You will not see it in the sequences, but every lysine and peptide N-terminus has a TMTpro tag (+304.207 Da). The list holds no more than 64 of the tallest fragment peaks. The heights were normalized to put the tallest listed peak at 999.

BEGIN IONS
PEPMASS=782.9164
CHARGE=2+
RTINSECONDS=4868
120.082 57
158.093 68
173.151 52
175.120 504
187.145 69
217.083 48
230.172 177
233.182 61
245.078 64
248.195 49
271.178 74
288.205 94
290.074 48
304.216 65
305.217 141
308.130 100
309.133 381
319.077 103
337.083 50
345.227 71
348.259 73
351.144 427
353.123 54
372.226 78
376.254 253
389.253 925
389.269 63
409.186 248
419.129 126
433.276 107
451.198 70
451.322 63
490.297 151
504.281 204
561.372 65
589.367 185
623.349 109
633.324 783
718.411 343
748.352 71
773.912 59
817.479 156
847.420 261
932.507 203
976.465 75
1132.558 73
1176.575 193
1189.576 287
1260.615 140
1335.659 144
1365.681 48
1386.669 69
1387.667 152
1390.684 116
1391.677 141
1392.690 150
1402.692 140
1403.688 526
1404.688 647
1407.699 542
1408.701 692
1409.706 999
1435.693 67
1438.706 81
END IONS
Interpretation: AGGVEVDEDTIR
Match probability: 0.99
Other possibilities: nothing close
Formula: C59[13C]7H110N16[15N]2O25
Precursor error: +7.5 ppm
Explained intensity: 44%
Backbone bonds with an ion: 11 of 11
Protein: Heparan-sulfate 6-O-sulfotransferase 1 (Hs6st1, Q9QYK5)
Protein positions: 324-335
Protein's organism: Mus musculus
Measured neutral mass: 1563.818 Da
Assigned peaks:
158.09  y(1)-NH3+
175.12  y(1)+
217.08  int(DT)
245.08  int(DE)
271.18  y(2)-NH3+
288.21  y(2)+
305.22  cleaved tag
348.26  a(1)+
372.23  y(3)-NH3+
376.25  b(1)+
389.25  y(3)+
433.28  b(2)+
490.30  b(3)+
504.28  y(4)+
561.37  a(4)+
589.37  b(4)+
633.32  y(5)+
718.41  b(5)+
748.35  y(6)+
773.91  parent-H2O++
817.48  b(6)+
847.42  y(7)+
932.51  b(7)+
976.47  y(8)+
1132.56  y(10)+
1176.58  b(9)+
1189.58  y(11)+

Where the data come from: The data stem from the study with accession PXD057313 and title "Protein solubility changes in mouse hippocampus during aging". The sample was sourced from Mus musculus. The digest was prepared with trypsin. Precursors were fragmented using HCD; instrument: Orbitrap Exploris 480.